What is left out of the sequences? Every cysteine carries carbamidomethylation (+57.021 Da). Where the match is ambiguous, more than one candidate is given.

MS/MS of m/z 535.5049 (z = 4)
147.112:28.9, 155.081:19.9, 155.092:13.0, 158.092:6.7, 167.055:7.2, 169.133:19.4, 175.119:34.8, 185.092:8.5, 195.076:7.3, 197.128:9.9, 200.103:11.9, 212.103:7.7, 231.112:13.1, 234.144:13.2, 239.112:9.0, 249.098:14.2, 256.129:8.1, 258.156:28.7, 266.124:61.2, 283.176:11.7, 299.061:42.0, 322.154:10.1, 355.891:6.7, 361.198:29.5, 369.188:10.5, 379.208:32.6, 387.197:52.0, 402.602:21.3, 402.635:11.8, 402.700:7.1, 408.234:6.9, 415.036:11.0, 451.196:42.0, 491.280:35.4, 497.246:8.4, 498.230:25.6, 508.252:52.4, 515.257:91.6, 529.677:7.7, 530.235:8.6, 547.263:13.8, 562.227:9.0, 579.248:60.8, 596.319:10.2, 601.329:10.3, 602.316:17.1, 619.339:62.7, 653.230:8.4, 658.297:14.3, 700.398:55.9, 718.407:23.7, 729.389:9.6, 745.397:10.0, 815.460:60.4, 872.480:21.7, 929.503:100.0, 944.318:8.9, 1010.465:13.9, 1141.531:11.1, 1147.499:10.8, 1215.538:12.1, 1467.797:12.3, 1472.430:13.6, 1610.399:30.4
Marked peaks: 158.092 [y1-NH3] | 175.119 [y1] | 249.098 [b2-NH3] | 258.156 [y2-CH4SO] | 266.124 [b2] | 322.154 [y2] | 361.198 [b3-H2O] | 379.208 [b3] | 387.197 [y3-CH4SO] | 451.196 [y3] | 508.252 [b4] | 515.257 [y4-CH4SO] | 562.227 [y4-NH3] | 579.248 [y4] | 729.389 [y6-CH4SO]
Possible identities:
1) HQLEAQSNTHEATIQEM[Oxidation]R [90%]
Mass error: +4.4 ppm | Matched intensity: 37% | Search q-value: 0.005 | Measured neutral mass: 2137.990 Da | Residues whose order the peaks leave open: H1-Q2, A5-I14
Another precursor seems to contribute: AAGGPVQSAVSK, charge 2, m/z 536.29; its peaks: 147.112 [y1] | 200.103 [b3] | 234.144 [y2] | 491.280 [y5] | 619.339 [y6] | 718.407 [y7] | 815.460 [y8] | 872.480 [y9] | 929.503 [y10]

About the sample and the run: This one is from Schistosoma mansoni. Recorded for this sample: material: esophageal fragment of adult worm; time: adult, 45 days after mouse infection. Proteins were proteolysed with trypsin. Instrument = Q Exactive HF.